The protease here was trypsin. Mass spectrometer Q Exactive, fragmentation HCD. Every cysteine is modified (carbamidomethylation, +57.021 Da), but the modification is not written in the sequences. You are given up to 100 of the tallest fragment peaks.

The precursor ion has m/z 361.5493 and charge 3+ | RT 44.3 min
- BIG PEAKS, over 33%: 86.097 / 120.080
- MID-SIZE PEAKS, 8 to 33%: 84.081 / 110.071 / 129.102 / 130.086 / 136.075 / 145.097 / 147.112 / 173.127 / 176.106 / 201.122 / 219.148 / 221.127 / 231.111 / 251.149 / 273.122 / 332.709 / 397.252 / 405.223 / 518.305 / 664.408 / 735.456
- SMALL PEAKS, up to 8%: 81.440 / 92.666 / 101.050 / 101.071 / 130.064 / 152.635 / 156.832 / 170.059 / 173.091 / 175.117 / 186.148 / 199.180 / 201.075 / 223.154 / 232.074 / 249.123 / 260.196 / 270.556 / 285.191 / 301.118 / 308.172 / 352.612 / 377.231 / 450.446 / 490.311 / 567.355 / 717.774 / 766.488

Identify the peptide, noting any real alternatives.
1. VFTAPGLHLK [0.98]

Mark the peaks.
[(120.080, "immonium F"), (86.097, "immonium L/I"), (332.709, "y6++"), (664.408, "y6+"), (219.148, "a2+"), (145.097, "internal TA-CO"), (110.071, "immonium H"), (231.111, "internal FT-H2O"), (147.112, "y1+"), (405.223, "internal PGLH"), (130.086, "y1-NH3+"), (129.102, "y1-H2O+"), (251.149, "internal LH"), (221.127, "internal FT-CO"), (518.305, "internal PGLHL"), (84.081, "immonium K-NH3"), (397.252, "y3+"), (735.456, "y7+"), (249.123, "internal FT"), (223.154, "internal LH-CO"), (260.196, "y2+"), (308.172, "internal GLH"), (567.355, "y5+"), (173.091, "internal TA")]

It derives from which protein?
Angiotensinogen (AGT, P01019), residues 202 to 211.

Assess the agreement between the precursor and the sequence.
The expected m/z is 361.5501, making the error -2.2 ppm.